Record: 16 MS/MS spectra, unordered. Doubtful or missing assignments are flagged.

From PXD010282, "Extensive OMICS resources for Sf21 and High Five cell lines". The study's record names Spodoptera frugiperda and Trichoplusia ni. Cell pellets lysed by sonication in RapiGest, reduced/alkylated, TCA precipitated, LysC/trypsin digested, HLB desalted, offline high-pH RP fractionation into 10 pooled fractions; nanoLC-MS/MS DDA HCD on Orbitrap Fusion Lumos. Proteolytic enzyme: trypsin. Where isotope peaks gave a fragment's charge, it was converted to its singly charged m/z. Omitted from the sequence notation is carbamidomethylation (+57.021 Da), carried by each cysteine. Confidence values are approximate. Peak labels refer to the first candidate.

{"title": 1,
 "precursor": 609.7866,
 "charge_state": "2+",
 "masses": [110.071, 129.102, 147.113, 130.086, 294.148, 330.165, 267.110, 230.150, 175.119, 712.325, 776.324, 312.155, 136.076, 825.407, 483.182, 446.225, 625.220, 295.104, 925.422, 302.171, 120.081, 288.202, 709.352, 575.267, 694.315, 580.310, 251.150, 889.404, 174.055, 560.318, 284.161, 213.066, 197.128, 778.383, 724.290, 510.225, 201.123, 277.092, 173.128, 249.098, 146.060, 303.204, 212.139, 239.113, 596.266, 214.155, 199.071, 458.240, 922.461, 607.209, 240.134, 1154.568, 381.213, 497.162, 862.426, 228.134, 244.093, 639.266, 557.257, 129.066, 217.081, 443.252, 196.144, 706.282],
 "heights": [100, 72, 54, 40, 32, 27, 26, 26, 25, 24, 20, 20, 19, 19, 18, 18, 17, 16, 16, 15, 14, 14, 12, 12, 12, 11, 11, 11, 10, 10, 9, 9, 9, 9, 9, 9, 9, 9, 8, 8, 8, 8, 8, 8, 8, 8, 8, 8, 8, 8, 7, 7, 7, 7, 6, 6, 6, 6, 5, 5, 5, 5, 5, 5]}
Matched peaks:
  110.071 imm H
  129.102 y1-H2O
  130.086 y1-NH3
  147.113 y1
  173.128 internal SI-CO
  199.071 b2-H2O
  201.123 internal SI
  217.081 b2
  230.150 y2-CH4SO
  239.113 internal HE-CO
  249.098 internal HE-H2O
  251.150 internal LH
  267.110 internal HE
  294.148 y2
  302.171 a3
  312.155 b3-H2O
  330.165 b3
  443.252 b4
  446.225 y4-CH4SO
  483.182 internal HETD
  510.225 y4
  575.267 y5-CH4SO
  580.310 b5
  639.266 y5
  709.352 b6
  712.325 y6-CH4SO
  776.324 y6
  825.407 y7-CH4SO
  889.404 y7
  925.422 b8
Peptide candidates: {"[Formyl]-TSILHETDM[Oxidation]K": 0.90}
Error: -0.9 ppm
Backbone bonds with an ion: 7 of 9
Order not fixed by the main ion series: T1-S2, T7-D8

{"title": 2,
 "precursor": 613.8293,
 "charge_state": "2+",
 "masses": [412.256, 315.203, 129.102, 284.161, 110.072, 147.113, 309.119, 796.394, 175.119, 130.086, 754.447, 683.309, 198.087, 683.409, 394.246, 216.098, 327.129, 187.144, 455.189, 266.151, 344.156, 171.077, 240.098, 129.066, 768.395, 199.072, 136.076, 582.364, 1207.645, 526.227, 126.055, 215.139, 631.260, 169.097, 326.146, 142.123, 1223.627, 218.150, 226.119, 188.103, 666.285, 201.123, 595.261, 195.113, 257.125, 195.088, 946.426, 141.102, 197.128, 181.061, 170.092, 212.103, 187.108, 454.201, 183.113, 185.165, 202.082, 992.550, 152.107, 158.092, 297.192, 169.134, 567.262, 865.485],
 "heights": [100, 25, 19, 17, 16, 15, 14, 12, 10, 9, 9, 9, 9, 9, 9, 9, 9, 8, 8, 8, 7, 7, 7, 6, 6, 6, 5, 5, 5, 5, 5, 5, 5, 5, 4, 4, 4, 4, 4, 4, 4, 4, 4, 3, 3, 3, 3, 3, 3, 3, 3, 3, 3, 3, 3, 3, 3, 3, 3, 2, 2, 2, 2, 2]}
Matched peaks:
  129.102 y1-H2O
  130.086 y1-NH3
  141.102 internal PA-CO
  147.113 y1
  169.097 internal PA
  188.103 a2
  195.113 internal PP
  198.087 b2-H2O
  199.072 b2-NH3
  201.123 y2-NH3
  216.098 b2
  218.150 y2
  257.125 internal QQ
  266.151 internal PPA
  297.192 y3-H2O
  315.203 y3
  326.146 b3-H2O
  327.129 b3-NH3
  344.156 b3
  394.246 y4-H2O
  412.256 y4
  454.201 b4-H2O
  455.189 b4-NH3
  526.227 b5-NH3
  582.364 y6
  683.309 b7-H2O
  683.409 y7
  754.447 y8
  796.394 b8-H2O
  865.485 y9-NH3
  992.550 y10-H2O
Peptide candidates: {"QSQQATGLPPAK selected as M+1": 0.99}
Backbone bonds with an ion: 9 of 11
Order not fixed by the main ion series: Q1-S2, G7-L8

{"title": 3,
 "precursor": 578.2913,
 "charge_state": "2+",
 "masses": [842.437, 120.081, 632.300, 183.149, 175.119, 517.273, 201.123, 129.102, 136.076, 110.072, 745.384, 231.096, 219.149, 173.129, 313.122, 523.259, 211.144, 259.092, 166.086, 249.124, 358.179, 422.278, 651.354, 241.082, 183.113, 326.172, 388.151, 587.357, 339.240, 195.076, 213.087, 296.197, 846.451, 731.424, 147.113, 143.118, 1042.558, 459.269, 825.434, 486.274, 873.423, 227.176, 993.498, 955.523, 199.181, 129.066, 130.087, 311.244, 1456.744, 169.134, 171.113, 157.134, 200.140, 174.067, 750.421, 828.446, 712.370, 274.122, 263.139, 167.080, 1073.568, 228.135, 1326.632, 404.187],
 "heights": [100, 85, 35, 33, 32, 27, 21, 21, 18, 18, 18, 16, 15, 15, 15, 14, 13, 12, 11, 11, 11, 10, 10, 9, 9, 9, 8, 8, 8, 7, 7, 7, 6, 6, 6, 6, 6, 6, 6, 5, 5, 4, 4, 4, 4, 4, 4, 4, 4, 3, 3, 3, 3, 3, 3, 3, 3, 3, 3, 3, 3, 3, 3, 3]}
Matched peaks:
  120.081 imm F
  166.086 y1
  231.096 a2
  241.082 b2-H2O
  249.124 y2-CH4SO
  259.092 b2
  313.122 y2
  339.240 internal KPI
  358.179 internal PIM[Oxidation]
  388.151 b3-H2O
  486.274 internal KPIM[Oxidation]
  523.259 y4
  587.357 y5-CH4SO
  651.354 y5
  712.370 b6-H2O
  750.421 y6
Peptide candidates: {"EEFVKPIM[Oxidation]F": 0.95}
Error: -0.1 ppm
Backbone bonds with an ion: 6 of 8
Order not fixed by the main ion series: P6-I7

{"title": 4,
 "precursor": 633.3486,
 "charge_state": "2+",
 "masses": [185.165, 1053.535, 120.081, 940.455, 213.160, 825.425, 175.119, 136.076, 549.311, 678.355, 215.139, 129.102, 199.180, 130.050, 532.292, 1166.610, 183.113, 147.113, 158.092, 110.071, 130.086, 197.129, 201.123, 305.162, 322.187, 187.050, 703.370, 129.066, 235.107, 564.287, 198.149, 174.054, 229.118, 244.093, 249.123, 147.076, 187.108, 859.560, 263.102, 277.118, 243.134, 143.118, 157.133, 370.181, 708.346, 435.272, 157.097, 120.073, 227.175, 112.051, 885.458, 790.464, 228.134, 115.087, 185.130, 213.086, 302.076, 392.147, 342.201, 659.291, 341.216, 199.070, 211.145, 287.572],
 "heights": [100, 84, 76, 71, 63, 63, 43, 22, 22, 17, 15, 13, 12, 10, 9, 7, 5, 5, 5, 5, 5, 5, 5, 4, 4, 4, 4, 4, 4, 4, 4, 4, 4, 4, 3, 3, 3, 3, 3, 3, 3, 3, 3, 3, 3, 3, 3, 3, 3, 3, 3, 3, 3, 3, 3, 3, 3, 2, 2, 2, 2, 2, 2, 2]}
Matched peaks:
  120.081 imm F
  158.092 y1-NH3
  175.119 y1
  185.165 a2
  199.180 internal LL-CO
  201.123 internal LD-CO
  213.160 b2
  227.175 internal LL
  228.134 internal NL
  229.118 internal LD
  235.107 internal DF-CO
  244.093 internal EN
  249.123 internal FE-CO
  263.102 internal DF
  277.118 internal FE
  305.162 y2-NH3
  322.187 y2
  342.201 internal LLD
  392.147 internal DFE
  435.272 y3
  532.292 y4-NH3
  549.311 y4
  678.355 y5
  825.425 y6
  940.455 y7
  1053.535 y8
  1166.610 y9
Peptide candidates: {"VLLDFENLFR": 0.99}
Error: +0.8 ppm
Backbone bonds with an ion: 9 of 9
Order not fixed by the main ion series: none

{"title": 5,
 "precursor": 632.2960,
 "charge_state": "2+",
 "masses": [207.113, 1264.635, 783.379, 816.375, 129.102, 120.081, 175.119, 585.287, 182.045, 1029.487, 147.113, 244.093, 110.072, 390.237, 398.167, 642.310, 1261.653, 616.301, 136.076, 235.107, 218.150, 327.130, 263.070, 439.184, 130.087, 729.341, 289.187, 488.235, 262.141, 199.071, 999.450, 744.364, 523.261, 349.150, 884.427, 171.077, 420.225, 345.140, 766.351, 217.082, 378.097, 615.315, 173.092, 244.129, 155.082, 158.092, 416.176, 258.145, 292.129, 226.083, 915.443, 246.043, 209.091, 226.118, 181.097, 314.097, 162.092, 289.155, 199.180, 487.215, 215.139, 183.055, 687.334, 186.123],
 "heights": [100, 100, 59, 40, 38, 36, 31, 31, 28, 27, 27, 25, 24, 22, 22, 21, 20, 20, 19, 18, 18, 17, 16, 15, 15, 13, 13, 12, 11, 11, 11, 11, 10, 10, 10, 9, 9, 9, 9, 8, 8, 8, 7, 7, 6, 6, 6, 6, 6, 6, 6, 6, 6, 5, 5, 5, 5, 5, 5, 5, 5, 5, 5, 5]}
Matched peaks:
  120.081 imm F
  129.102 y1-H2O
  130.087 y1-NH3
  147.113 y1
  207.113 a2
  235.107 b2
  244.129 y2-H2O
  262.141 y2
  292.129 b3
  349.150 b4
  439.184 internal PPEN[Deamidated]
  488.235 y4
  585.287 y5
  642.310 y6
  729.341 y7
  816.375 y8
  915.443 y9
  1029.487 y11
Peptide candidates: {"SFGGVSSGPPEN[Deamidated]K": 0.99}
Error: -0.4 ppm
Backbone bonds with an ion: 10 of 12
Order not fixed by the main ion series: S1-F2, P10-E11

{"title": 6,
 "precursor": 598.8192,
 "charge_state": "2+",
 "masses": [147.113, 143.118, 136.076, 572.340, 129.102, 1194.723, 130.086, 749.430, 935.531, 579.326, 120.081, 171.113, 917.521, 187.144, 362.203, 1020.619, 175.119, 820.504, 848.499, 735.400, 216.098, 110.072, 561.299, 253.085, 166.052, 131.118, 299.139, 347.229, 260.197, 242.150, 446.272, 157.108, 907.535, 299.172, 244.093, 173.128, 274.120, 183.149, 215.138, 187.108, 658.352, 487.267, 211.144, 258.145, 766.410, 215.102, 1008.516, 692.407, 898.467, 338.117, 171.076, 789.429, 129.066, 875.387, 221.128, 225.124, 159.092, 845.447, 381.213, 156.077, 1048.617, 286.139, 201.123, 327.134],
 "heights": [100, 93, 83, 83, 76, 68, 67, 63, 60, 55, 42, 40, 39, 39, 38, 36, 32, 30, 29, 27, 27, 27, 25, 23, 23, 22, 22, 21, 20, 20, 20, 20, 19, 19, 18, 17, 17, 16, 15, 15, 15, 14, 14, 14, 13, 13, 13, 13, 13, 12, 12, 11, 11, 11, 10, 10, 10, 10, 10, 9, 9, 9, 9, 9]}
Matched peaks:
  129.102 y1-H2O
  130.086 y1-NH3
  136.076 imm Y
  143.118 a2
  147.113 y1
  171.113 b2
  258.145 y2-NH3
  299.172 b3
  362.203 y3
  561.299 y9-H2O++
  572.340 y5
  735.400 y6
  898.467 y7
  1008.516 y8-H2O
Peptide candidates: {"GLQYYPLSQK": 0.99}
Error: +0.1 ppm
Backbone bonds with an ion: 6 of 9
Order not fixed by the main ion series: G1-L2, P6-L7, S8-Q9

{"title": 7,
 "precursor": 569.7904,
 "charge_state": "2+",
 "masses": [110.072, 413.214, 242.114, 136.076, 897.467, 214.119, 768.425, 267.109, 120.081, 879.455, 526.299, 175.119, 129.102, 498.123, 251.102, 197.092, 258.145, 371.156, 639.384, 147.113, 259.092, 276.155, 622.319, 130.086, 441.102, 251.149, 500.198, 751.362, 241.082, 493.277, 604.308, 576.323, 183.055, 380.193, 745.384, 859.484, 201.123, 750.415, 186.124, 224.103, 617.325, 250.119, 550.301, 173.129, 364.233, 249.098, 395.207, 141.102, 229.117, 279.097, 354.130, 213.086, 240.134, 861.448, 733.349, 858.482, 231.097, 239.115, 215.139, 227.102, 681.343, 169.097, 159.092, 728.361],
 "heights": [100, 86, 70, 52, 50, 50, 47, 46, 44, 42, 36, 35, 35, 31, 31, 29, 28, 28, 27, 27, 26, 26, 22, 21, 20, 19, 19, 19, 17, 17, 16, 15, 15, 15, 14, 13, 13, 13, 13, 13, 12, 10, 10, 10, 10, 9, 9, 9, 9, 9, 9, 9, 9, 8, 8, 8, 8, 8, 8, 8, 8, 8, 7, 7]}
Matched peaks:
  110.072 imm H
  129.102 y1-H2O
  130.086 y1-NH3
  147.113 y1
  201.123 internal VE-CO
  214.119 a2
  224.103 b2-H2O
  229.117 internal VE
  231.097 internal EE-CO
  239.115 internal HE-CO
  241.082 internal EE-H2O
  242.114 b2
  249.098 internal HE-H2O
  251.149 internal LH
  258.145 y2-H2O
  259.092 internal EE
  267.109 internal HE
  276.155 y2
  354.130 b3-NH3
  364.233 internal LLH
  371.156 b3
  380.193 internal LHE
  395.207 y3-H2O
  413.214 y3
  493.277 internal ELLH
  500.198 b4
  526.299 y4
  639.384 y5
  750.415 y6-H2O
  768.425 y6
  879.455 y7-H2O
  897.467 y7
Peptide candidates: {"[Formyl]-NVEELLHEK": 0.85}
Error: -0.3 ppm
Backbone bonds with an ion: 7 of 8
Order not fixed by the main ion series: N1-V2

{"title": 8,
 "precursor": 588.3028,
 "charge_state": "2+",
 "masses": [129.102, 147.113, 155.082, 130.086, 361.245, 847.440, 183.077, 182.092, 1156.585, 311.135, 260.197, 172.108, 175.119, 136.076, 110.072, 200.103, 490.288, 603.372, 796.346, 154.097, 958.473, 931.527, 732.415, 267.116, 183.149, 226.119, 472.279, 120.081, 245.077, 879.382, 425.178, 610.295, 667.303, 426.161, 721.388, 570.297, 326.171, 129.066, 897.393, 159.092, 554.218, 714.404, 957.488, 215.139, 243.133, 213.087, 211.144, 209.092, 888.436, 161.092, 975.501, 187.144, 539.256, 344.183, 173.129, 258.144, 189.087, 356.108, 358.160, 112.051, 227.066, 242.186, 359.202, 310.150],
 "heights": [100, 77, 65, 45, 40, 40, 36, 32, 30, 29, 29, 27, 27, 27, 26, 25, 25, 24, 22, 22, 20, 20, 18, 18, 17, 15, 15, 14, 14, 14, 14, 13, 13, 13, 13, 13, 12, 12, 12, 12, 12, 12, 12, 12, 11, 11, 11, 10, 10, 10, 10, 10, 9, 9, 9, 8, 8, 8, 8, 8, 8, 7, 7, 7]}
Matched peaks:
  129.102 y1-H2O
  130.086 y1-NH3
  147.113 y1
  172.108 a2
  182.092 b2-H2O
  183.077 b2-NH3
  187.144 internal TL-CO
  200.103 b2
  215.139 internal TL
  227.066 internal DE-H2O
  242.186 y2-H2O
  243.133 internal EL
  245.077 internal DE
  260.197 y2
  310.150 b3-H2O
  311.135 b3-NH3
  326.171 internal LET-H2O
  344.183 internal LET
  358.160 internal DEL
  361.245 y3
  425.178 b4-H2O
  426.161 b4-NH3
  472.279 y4-H2O
  490.288 y4
  554.218 b5-H2O
  603.372 y5
  667.303 b6-H2O
  714.404 y6-H2O
  732.415 y6
  796.346 b7-H2O
  847.440 y7
  897.393 b8-H2O
  957.488 y8-H2O
  958.473 y8-NH3
  975.501 y8
Peptide candidates: {"QAQDELETLK selected as M+1": 0.99}
Backbone bonds with an ion: 8 of 9
From protein: Unconventional myosin-XVIIIa isoform X1 (LOC118274585, A0A9R0EVQ0)
Protein's organism: Spodoptera frugiperda
Order not fixed by the main ion series: Q1-A2

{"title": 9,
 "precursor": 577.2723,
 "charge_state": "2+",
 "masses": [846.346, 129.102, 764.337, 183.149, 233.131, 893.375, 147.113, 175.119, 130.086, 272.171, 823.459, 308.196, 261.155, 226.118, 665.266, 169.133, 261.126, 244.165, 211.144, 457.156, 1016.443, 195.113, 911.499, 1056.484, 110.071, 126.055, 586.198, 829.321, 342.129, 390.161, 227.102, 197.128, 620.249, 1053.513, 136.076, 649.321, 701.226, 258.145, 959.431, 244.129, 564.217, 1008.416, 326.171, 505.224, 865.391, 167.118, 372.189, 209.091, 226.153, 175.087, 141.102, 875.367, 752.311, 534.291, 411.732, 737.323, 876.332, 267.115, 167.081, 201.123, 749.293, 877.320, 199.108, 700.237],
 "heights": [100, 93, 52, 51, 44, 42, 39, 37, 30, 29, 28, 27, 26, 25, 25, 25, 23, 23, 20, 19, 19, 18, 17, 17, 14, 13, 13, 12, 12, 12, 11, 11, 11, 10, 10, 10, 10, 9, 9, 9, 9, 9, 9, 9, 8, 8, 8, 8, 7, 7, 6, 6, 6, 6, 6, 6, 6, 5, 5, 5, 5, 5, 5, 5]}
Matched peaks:
  129.102 y1-H2O
  130.086 y1-NH3
  147.113 y1
  167.118 a2
  195.113 b2
  244.129 y2-NH3
  261.155 y2
  308.196 b3
  342.129 internal PED
  372.189 y3-H2O
  457.156 internal PEDD
  505.224 y4
  534.291 b5
  586.198 internal PEDDE
  620.249 y5
  649.321 b6
  700.237 internal PEDDEN
  749.293 y6
  764.337 b7
  829.321 y7-NH3
  846.346 y7
  959.431 y8
  1056.484 y9
Peptide candidates: {"PPLPEDDENK": 0.99}
Error: +0.1 ppm
Backbone bonds with an ion: 9 of 9
From protein: S-phase kinase-associated protein 1 (LOC118263681, S4WXF0)
Protein's organism: Spodoptera frugiperda
Order not fixed by the main ion series: none

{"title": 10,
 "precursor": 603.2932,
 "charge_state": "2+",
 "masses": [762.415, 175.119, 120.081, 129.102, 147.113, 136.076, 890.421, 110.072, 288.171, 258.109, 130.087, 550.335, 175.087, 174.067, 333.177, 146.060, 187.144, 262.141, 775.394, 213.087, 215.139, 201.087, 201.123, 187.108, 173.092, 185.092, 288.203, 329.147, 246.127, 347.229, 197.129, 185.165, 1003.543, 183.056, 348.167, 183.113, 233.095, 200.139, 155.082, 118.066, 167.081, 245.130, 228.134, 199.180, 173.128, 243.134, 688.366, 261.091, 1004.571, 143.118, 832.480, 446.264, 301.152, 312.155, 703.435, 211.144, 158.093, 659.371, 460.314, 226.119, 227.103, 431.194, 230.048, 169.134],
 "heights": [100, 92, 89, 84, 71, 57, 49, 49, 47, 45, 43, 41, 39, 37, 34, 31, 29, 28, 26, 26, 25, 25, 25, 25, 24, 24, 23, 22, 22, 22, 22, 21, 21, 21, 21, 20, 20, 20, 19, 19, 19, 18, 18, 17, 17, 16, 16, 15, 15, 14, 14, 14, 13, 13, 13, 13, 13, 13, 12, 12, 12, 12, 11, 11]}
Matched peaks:
  129.102 y1-H2O
  130.087 y1-NH3
  147.113 y1
  175.087 a1
  262.141 y2
  288.171 a2
  333.177 y3
  431.194 b3
  446.264 y4
  688.366 y6
  775.394 y7
  890.421 y8
Peptide candidates: {"W[Oxidation]LDSNQLADK": 0.75}

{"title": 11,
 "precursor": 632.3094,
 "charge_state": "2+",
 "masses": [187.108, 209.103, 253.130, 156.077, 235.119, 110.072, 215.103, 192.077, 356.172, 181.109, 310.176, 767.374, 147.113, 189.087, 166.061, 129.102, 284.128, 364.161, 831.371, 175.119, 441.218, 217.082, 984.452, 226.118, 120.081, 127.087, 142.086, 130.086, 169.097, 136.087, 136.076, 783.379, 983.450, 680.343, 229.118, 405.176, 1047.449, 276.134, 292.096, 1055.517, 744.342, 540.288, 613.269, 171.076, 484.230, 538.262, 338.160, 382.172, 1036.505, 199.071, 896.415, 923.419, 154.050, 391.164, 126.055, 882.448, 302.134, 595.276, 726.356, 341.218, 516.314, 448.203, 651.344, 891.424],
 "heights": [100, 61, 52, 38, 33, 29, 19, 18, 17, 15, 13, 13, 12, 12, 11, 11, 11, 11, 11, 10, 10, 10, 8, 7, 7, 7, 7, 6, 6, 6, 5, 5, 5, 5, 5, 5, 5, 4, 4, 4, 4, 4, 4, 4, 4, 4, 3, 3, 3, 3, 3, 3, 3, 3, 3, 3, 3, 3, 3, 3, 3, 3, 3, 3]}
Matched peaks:
  110.072 imm H
  120.081 imm F
  156.077 y1
  181.109 a2
  209.103 b2
  235.119 y2-H2O
  253.130 y2
  338.160 b3-H2O
  356.172 b3
  364.161 y3-H2O
  382.172 y3
  405.176 internal FQE
  484.230 b4
  538.262 y5
  613.269 b5
  651.344 y6
  726.356 b6
  783.379 b7
  882.448 b8
  891.424 y8-NH3
  1055.517 y9
Peptide candidates: {"AHFQELGVEPH": 0.99}
Error: -0.1 ppm
Backbone bonds with an ion: 9 of 10
Order not fixed by the main ion series: A1-H2

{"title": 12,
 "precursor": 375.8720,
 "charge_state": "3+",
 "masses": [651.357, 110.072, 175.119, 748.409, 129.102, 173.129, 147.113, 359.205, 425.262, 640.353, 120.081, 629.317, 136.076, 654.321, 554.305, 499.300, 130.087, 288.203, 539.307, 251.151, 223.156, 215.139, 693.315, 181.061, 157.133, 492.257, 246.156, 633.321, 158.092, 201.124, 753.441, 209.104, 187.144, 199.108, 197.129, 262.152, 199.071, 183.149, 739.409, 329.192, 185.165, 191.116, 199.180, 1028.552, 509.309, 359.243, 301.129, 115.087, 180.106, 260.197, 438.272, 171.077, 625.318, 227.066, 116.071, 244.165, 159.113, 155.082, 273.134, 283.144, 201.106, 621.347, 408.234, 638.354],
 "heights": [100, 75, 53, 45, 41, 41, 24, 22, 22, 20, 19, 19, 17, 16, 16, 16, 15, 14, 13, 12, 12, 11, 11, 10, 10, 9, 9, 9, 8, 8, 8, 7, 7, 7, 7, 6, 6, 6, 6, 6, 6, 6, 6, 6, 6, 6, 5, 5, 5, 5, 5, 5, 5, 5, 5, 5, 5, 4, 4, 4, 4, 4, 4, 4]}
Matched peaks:
  158.092 y1-NH3
  175.119 y1
  180.106 y3++
  183.149 a2
  262.152 y2
  359.205 y3
  654.321 b6
  1028.552 y9
Peptide candidates: {"PIRDDGLPSR": 0.70}

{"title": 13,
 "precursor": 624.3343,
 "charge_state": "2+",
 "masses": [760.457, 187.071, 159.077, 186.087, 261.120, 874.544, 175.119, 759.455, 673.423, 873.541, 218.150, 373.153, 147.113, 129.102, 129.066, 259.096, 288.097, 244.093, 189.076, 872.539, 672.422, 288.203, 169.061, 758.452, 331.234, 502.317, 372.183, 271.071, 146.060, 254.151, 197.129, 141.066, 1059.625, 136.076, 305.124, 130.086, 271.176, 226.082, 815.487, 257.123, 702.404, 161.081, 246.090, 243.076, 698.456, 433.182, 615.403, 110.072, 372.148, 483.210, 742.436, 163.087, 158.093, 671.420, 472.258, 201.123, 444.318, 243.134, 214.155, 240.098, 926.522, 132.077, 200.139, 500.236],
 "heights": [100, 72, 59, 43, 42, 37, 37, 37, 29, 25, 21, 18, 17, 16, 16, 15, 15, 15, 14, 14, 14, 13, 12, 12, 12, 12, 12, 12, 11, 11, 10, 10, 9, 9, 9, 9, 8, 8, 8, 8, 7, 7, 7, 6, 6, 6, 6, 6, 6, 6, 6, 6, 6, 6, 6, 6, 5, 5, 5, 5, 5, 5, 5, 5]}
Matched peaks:
  129.102 y1-H2O
  130.086 y1-NH3
  147.113 y1
  200.139 y2-H2O
  201.123 y2-NH3
  218.150 y2
  288.097 b2-NH3
  305.124 b2
  331.234 y3
  433.182 b3
  444.318 y4
  702.404 y6
  815.487 y7
  926.522 y8-NH3
Peptide candidates: {"NW[Trp->Kynurenin]QLEEIIAK": 0.40}

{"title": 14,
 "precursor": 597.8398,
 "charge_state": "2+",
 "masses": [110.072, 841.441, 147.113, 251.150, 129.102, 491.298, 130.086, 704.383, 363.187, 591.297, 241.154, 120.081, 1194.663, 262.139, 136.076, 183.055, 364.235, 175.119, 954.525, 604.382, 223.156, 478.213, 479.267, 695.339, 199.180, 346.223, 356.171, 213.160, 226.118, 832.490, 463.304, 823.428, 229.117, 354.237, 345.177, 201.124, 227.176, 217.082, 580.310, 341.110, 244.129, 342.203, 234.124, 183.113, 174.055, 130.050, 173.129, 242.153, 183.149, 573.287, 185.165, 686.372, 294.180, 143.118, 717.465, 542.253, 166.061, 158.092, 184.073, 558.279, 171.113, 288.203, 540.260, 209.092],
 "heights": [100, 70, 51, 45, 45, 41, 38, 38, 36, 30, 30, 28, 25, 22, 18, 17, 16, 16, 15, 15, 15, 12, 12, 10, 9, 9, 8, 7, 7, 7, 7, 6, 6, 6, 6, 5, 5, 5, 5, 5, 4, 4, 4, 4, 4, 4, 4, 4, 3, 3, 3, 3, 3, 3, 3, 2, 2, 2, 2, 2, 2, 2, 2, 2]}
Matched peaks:
  110.072 imm H
  129.102 y1-H2O
  130.086 y1-NH3
  147.113 y1
  199.180 internal LL-CO
  201.124 internal LD-CO
  213.160 a2
  217.082 internal DT
  223.156 internal LH-CO
  227.176 internal LL
  229.117 internal LD
  241.154 b2
  244.129 y2-H2O
  251.150 internal LH
  262.139 y2
  342.203 internal LLD
  345.177 y3-H2O
  354.237 b3
  363.187 y3
  364.235 internal LLH
  463.304 a4
  478.213 y4
  491.298 b4
  573.287 y5-H2O
  591.297 y5
  604.382 b5
  686.372 y6-H2O
  704.383 y6
  717.465 b6
  823.428 y7-H2O
  832.490 b7
  841.441 y7
  954.525 y8
Peptide candidates: {"[Formyl]-VLLHLLDTDK": 0.90}
Error: -0.5 ppm
Backbone bonds with an ion: 8 of 9
Order not fixed by the main ion series: V1-L2

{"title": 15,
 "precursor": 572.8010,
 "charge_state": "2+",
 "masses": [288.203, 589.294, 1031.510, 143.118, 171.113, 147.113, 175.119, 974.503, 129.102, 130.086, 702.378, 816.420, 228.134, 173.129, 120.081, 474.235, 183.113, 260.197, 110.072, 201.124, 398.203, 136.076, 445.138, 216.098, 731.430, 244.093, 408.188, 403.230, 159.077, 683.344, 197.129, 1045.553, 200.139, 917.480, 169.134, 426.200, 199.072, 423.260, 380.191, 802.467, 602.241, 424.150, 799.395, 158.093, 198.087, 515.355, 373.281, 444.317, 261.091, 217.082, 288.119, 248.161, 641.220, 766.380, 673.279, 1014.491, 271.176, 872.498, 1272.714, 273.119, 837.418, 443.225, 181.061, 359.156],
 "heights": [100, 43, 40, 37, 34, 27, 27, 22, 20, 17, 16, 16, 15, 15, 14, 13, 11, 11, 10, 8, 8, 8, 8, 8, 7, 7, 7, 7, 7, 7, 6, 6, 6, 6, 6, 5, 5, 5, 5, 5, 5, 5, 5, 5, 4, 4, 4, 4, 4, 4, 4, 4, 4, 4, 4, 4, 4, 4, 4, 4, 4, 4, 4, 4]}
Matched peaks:
  143.118 a2
  158.093 y1-NH3
  159.077 internal GT
  171.113 b2
  175.119 y1
  198.087 internal TN-H2O
  200.139 a3
  216.098 internal TN
  228.134 b3
  271.176 y2-NH3
  273.119 internal GTN
  288.203 y2
  403.230 y3
  426.200 b5-NH3
  443.225 b5
  589.294 y5
  702.378 y6
  799.395 y7-NH3
  816.420 y7
  1014.491 y10-NH3
  1031.510 y10
Peptide candidates: {"IGGTNLGEDIR": 0.99}
Error: -0.8 ppm
Backbone bonds with an ion: 9 of 10
Order not fixed by the main ion series: G7-E8

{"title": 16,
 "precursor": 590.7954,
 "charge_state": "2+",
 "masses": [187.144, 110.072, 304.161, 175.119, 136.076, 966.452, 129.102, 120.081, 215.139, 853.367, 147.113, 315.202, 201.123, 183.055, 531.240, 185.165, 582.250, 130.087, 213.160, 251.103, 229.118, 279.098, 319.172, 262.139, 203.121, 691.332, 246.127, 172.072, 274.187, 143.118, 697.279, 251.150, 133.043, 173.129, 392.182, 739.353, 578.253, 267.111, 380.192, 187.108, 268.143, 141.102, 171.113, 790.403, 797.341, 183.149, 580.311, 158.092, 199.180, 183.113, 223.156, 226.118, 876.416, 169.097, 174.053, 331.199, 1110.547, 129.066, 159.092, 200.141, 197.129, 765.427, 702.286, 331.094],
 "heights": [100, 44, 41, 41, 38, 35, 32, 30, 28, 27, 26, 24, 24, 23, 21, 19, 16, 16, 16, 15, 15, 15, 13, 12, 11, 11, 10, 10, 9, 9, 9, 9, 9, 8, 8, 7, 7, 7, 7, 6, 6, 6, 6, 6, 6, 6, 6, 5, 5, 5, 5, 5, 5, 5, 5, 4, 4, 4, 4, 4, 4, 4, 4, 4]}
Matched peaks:
  136.076 imm Y
  158.092 y1-NH3
  175.119 y1
  187.144 a2
  197.129 b2-H2O
  215.139 b2
  304.161 y2
  582.250 y4
  697.279 y5
  853.367 y7
  966.452 y8
Peptide candidates: {"TILGVDYDER": 0.99}
Error: -0.8 ppm
Backbone bonds with an ion: 6 of 9
From protein: Prohibitin (LOC118273084, A0A2H1WLF0)
Protein's organism: Spodoptera frugiperda
Order not fixed by the main ion series: T1-I2, G4-V5, Y7-D8